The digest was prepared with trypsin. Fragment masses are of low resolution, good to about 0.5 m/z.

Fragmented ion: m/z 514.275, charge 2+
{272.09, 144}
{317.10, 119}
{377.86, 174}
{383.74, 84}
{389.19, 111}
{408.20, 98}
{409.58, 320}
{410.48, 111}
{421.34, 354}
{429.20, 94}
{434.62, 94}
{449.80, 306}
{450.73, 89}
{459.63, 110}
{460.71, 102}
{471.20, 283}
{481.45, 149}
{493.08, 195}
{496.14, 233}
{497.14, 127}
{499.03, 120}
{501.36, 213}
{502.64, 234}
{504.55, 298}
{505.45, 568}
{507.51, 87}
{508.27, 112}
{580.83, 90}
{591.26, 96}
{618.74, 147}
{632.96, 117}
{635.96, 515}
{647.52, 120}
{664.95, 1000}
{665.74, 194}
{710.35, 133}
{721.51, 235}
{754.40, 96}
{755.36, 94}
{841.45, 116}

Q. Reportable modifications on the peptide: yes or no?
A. No, none.

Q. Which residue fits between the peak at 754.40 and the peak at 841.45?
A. Measured gap 87.05 versus residue mass 87.03: a match to serine (S).

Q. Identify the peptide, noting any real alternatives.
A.
* SVSPQPDVAK (prob. 0.98)

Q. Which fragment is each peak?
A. 505.45 [p-H2O++], 421.34 [y8++], 377.86 [y7++], 499.03 [b5+], 317.10 [y3+], 841.45 [y8+], 754.40 [y7+]

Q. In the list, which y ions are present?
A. y3, y7 and y8.